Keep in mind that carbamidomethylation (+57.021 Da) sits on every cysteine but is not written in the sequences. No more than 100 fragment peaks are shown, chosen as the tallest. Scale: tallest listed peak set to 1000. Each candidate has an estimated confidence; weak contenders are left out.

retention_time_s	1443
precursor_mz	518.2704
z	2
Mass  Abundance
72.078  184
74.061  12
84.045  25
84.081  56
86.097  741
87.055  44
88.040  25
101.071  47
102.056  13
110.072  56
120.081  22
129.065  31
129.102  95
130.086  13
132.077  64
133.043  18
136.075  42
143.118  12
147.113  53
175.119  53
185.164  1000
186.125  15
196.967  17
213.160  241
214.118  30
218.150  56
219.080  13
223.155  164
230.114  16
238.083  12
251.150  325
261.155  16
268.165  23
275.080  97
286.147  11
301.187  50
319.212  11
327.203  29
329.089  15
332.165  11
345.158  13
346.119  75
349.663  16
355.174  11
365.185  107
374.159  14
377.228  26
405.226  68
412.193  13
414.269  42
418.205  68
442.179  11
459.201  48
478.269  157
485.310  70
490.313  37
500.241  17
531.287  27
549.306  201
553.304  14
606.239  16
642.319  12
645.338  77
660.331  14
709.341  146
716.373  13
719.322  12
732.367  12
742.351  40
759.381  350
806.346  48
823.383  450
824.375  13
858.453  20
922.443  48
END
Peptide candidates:
#1 LVNCALM[+15.9949]AK	secure
Mods: oxidation on M7
Precursor mass error: +0.9 ppm
Protein's organism: Sordaria macrospora
Order not shown by the fragments: none
Identified fragments: 84.081 -> imm K-NH3, 86.097 -> imm L/I, 87.055 -> imm N, 129.102 -> y1-H2O+, 130.086 -> y1-NH3+, 133.043 -> imm C(cam), 147.113 -> y1+, 185.164 -> a2+, 186.125 -> int. VN-CO, 213.160 -> b2+, 214.118 -> int. VN, 218.150 -> y2+, 219.080 -> int. M[+15.9949]A, 275.080 -> int. NC, 301.187 -> y3-CH4SO+, 327.203 -> b3+, 332.165 -> int. ALM[+15.9949], 345.158 -> int. CAL, 346.119 -> int. NCA, 355.174 -> y6++, 365.185 -> y3+, 412.193 -> y7++, 414.269 -> y4-CH4SO+, 459.201 -> int. NCAL, 478.269 -> y4+, 485.310 -> y5-CH4SO+, 549.306 -> y5+, 645.338 -> y6-CH4SO+, 709.341 -> y6+, 759.381 -> y7-CH4SO+, 806.346 -> y7-NH3+, 823.383 -> y7+, 858.453 -> y8-CH4SO+, 922.443 -> y8+

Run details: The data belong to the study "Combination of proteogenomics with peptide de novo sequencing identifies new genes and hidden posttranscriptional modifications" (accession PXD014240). Sample origin: Sordaria macrospora. Recorded for this sample: strain: R19027 (wild type); genotype: wild type; genome: PRJNA391581; material: mycelium; time: 7 days; medium: BMM liquid medium; method: trypsin digestion, pH 8. Cleavage enzyme: trypsin.